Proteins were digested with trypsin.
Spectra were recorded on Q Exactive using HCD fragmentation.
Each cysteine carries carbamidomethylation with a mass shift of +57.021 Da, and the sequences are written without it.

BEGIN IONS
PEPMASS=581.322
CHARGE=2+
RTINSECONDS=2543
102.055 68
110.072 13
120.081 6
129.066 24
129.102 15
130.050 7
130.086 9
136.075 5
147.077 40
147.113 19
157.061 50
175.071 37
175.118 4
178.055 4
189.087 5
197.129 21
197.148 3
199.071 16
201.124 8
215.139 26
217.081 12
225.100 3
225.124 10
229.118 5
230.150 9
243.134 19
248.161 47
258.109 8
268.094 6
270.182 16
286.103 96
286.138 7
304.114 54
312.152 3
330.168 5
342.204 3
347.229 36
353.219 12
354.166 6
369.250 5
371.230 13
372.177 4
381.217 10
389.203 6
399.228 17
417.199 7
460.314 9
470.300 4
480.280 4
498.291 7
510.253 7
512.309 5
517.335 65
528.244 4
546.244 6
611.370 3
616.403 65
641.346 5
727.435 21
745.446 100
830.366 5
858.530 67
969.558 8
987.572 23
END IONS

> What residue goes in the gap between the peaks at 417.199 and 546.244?
The gap comes to 129.045. The residue that fits is glutamate (E), residue mass 129.043.

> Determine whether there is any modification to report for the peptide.
None to report.

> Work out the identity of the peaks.
102.06 imm. E, 129.10 y1-H2O, 130.09 y1-NH3, 147.08 a2, 147.11 y1, 157.06 b2-H2O, 175.07 b2, 189.09 int(SE-CO), 199.07 int(SE-H2O), 201.12 int(VT), 215.14 int(EI-CO), 217.08 int(SE), 225.12 int(EI-H2O), 229.12 int(EV), 230.15 y2-H2O, 243.13 int(EI), 248.16 y2, 270.18 int(VGL), 286.10 b3-H2O, 286.14 int(EVG), 304.11 b3, 330.17 int(SEI), 342.20 int(IEV), 347.23 y3, 354.17 int(EIE-H2O), 369.25 int(VGLV), 371.23 int(GLVT), 372.18 int(EIE), 389.20 a4, 417.20 b4, 460.31 y4, 517.34 y5, 546.24 b5, 616.40 y6, 727.44 y7-H2O, 745.45 y7, 858.53 y8, 969.56 y9-H2O, 987.57 y9

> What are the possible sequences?
1. SSEIEVGLVTK - 0.99